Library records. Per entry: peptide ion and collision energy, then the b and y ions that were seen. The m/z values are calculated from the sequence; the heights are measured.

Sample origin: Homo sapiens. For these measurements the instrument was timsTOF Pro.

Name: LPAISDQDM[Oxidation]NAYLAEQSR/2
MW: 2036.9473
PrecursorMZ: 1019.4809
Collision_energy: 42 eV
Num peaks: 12
282.181 999 b3
395.265 500 b4
482.297 709 b5
519.252 789 y4
590.289 410 y5
597.324 440 b6
703.373 370 y6
866.437 310 y7
937.474 220 y8
987.445 240 b9
1198.552 110 y10
1335.589 300 b12

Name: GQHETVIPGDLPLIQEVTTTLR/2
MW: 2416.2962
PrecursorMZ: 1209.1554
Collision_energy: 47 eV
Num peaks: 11
452.189 999 b4
490.298 583 y4
553.237 708 b5
652.305 270 b6
690.414 114 y6
765.389 958 b7
919.463 343 b9
1034.490 437 b10
1147.574 572 b11
1270.737 250 y11
1652.922 333 y15

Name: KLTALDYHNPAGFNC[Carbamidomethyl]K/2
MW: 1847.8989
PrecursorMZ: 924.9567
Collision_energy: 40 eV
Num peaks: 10
421.186 826 y3
527.355 559 b5
625.276 386 y5
642.382 693 b6
696.313 480 y6
793.366 599 y7
942.504 160 b8
1044.468 626 y9
1056.547 999 b9
1224.637 293 b11

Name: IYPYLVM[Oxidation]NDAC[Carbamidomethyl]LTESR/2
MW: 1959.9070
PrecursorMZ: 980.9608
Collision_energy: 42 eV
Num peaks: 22
262.151 944 y2
277.155 999 b2
374.207 702 b3
391.194 571 y3
492.241 768 y4
537.271 538 b4
605.325 439 y5
650.355 659 b5
749.423 241 b6
765.356 516 y6
836.393 593 y7
896.459 340 b7
951.420 417 y8
1010.502 220 b8
1065.463 505 y9
1125.529 505 b9
1196.566 450 b10
1212.498 132 y10
1311.567 143 y11
1356.596 121 b11
1424.651 241 y12
1587.714 329 y13

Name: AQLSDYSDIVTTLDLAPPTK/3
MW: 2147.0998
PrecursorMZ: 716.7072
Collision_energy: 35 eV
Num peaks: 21
200.103 396 b2
248.160 146 y2
313.187 178 b3
345.213 188 y3
400.219 214 b4
442.266 999 y4
513.303 234 y5
515.246 198 b5
626.387 162 y6
678.309 162 b6
741.414 282 y7
854.498 208 y8
880.368 298 b8
918.467 114 y17^2
955.546 75 y9
993.452 71 b9
1056.594 305 y10
1092.521 152 b10
1155.662 84 y11
1268.746 162 y12
1522.727 36 b14

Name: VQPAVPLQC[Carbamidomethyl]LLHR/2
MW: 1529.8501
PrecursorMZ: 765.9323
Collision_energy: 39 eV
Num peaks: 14
228.134 954 b2
312.178 114 y2
396.224 999 b4
425.262 556 y3
495.293 851 b5
538.346 613 y4
698.377 488 y5
826.435 329 y6
939.519 988 y7
1036.572 601 y8
1106.603 454 b10
1135.641 250 y9
1303.730 931 y11
1356.746 579 b12

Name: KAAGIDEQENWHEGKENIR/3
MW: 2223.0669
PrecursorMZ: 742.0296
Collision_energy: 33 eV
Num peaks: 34
328.198 426 b4
402.246 364 y3
441.282 496 b5
491.757 457 y8^2
531.289 418 y4
556.309 519 b6
584.797 875 y9^2
621.791 674 b11^2
641.818 999 y10^2
659.383 619 y5
685.352 77 b7
690.321 681 b12^2
706.339 488 y11^2
716.405 457 y6
754.842 627 b13^2
770.369 225 y12^2
813.410 232 b8
834.890 635 y13^2
845.448 457 y7
847.400 356 b15^2
892.403 356 y14^2
911.921 380 b16^2
942.453 294 b9
948.945 410 y15^2
968.943 418 b17^2
977.456 310 y16^2
982.506 658 y8
1012.975 960 y17^2
1025.485 596 b18^2
1048.493 449 y18^2
1056.496 325 b10
1168.586 364 y9
1242.575 186 b11
1565.698 310 b14

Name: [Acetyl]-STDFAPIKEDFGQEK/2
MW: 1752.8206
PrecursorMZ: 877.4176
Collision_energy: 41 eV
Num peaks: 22
231.098 833 b2
276.155 644 y2
346.124 999 b3
404.214 275 y3
461.235 449 y4
493.193 753 b4
564.230 919 b5
608.304 470 y5
661.283 398 b6
723.331 543 y6
774.367 326 b7
852.373 275 y7
902.462 152 b8
980.468 174 y8
1031.504 348 b9
1093.552 72 y9
1146.531 72 b10
1190.605 340 y10
1261.642 166 y11
1293.600 290 b11
1478.680 217 b13
1523.738 80 y13

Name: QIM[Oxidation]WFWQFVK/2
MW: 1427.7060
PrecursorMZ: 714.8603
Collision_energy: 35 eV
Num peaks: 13
242.150 594 b2
246.181 456 y2
389.185 594 b3
393.250 796 y3
521.308 355 y4
575.265 282 b4
707.388 492 y5
722.333 427 b5
854.456 999 y6
908.412 384 b6
1036.471 376 b7
1040.535 688 y7
1187.571 362 y8